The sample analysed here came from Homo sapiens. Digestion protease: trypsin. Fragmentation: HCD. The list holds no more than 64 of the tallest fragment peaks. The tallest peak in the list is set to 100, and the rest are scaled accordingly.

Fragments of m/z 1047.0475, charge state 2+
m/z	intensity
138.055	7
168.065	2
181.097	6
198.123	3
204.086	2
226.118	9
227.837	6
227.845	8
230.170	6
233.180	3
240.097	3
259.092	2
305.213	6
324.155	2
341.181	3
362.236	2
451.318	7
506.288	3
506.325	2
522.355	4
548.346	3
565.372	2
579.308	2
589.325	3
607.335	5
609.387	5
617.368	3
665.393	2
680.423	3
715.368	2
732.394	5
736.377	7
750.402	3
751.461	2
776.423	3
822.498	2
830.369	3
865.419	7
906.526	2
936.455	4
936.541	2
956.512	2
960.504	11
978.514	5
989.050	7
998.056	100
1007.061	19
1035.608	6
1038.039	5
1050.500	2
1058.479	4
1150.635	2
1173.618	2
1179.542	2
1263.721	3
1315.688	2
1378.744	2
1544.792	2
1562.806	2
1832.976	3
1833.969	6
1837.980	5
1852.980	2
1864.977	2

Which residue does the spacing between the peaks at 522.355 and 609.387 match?
Delta = 87.032; match: serine (S) (residue mass 87.032).

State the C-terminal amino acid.
Lysine, symbol K.

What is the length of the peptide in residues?
Residue count: 14.

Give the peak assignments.
305.21: tag ion, 451.32: y1+, 522.36: y2+, 548.35: b2+, 609.39: y3+, 617.37: b3-H3PO4+, 680.42: y4+, 732.39: b4-H3PO4+, 751.46: y5+, 822.50: y6+, 830.37: b4+, 936.54: y7+, 960.50: b6-H3PO4+, 998.06: parent-H3PO4++, 1035.61: y8+, 1038.04: parent-H2O++, 1058.48: b6+, 1150.64: y9+, 1173.62: b8-H3PO4+, 1263.72: y10+, 1315.69: b10-H3PO4+, 1378.74: y11+, 1544.79: b13-H3PO4+

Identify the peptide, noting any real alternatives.
(tmtpro)-SRS(ph)DIDVNAAASAK(tmtpro)
Match probability: 95%
Competing matches: (tmtpro)-S(ph)RSDIDVNAAASAK(tmtpro) (prob. 5%)

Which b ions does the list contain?
b2, b4 and b6.

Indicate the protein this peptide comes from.
CLIP-associating protein 1 (CLASP1, Q7Z460), residues 598 to 611.

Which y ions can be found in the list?
y1, y2, y3, y4, y5, y6, y7, y8, y9, y10 and y11.

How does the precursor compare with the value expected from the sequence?
We calculate m/z 1047.0478, so the error is -0.3 ppm.